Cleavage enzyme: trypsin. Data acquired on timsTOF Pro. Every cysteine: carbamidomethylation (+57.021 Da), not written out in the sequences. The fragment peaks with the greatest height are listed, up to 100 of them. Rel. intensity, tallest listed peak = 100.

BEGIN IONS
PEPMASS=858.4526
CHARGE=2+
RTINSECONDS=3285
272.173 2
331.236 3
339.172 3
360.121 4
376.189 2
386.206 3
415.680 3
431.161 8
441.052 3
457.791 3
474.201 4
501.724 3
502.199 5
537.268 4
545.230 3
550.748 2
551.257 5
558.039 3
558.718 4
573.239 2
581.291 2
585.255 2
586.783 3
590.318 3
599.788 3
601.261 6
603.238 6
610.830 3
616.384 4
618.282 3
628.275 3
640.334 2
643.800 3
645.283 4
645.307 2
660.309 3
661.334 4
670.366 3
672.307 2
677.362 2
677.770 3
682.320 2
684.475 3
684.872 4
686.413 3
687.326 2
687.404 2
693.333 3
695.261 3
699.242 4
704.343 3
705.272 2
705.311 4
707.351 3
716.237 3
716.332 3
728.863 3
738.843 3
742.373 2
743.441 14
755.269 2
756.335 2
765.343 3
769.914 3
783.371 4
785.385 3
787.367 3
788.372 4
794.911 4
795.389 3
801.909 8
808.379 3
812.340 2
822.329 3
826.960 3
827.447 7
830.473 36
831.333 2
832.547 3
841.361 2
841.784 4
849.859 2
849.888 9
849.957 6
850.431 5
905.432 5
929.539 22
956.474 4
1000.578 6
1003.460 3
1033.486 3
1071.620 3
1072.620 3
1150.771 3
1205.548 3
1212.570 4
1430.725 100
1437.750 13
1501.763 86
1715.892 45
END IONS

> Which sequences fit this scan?
ITAPDM[+15.9949]AAVSGAANVAIK
Conf.: near certain, 99%

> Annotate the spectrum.
* 1430.725 = y15
* 1501.763 = y16
* 1715.892 = prec
* 830.473 = y9
* 929.539 = y10
* 743.441 = y8
* 801.909 = y17^2+
* 431.161 = internal-APDM[+15.9949]
* 601.261 = internal-PDM[+15.9949]AAV
* 1000.578 = y11
* 502.199 = internal-PDM[+15.9949]AA
* 360.121 = internal-PDM[+15.9949]
* 645.283 = b6
* 1072.620 = y12 M+1
* 716.332 = b7
* 686.413 = y7
* 707.351 = y15-NH3^2+
* 787.367 = b8
* 1071.620 = y12
* 769.914 = y17-CH4SO^2+
* 331.236 = y3
* 581.291 = b6-CH4SO
* 742.373 = y16-H2O^2+

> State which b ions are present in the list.
b6, b7 and b8.